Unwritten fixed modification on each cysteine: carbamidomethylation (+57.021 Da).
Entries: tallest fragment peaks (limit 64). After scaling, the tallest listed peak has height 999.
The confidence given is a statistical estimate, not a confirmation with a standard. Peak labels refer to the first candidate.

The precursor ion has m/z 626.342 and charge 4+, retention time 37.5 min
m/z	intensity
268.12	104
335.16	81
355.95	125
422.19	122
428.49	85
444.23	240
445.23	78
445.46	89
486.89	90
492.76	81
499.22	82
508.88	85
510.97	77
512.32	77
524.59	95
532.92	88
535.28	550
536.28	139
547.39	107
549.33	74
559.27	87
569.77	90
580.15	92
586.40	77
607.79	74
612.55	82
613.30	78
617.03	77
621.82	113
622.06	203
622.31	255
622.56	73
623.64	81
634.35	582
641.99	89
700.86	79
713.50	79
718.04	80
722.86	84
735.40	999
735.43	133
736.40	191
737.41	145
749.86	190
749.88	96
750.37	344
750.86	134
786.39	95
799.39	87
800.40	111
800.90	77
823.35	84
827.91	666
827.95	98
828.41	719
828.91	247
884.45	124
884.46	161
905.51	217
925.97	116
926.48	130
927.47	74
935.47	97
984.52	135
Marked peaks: {"735.40": "y7", "828.41": "b16++", "634.35": "y6", "535.28": "y5", "750.37": "b14++", "905.51": "y9", "622.06": "parent-H2O++++", "884.46": "b17++", "536.28": "y5 isotope", "984.52": "b19++", "422.19": "y4", "925.97": "b18-H2O++", "268.12": "y5++", "935.47": "b18++", "799.39": "b15++", "335.16": "y3", "586.40": "y13-H2O++", "607.79": "b10++"}
Ranking: {"TYSSYKRLQSVAGGVGLTVLSTSK": "secure"}
Molecular formula: C110H184N30O36
Theoretical neutral mass: 2501.3490 Da
Matched intensity: 47%
Bonds covered: 9 of 23
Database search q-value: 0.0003
Order not shown by the fragments: T1-S10, V11-G14, T22-K24

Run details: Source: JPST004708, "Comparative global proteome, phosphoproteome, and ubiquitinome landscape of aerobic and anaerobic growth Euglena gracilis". The sample under study is from Euglena gracilis. Sample conditions: strain: NIES-48; material: cells; treatment: aerobic; medium: nitrogen-free modified Cramer-Myers medium pH 3.5; extract: K-epsilon-GG ubiquitin remnant peptide enrichment; method: timsTOF HT, 60 min gradient, DDA. The proteins were cleaved with trypsin. Low-resolution MS/MS; allow 0.5 m/z on fragment masses.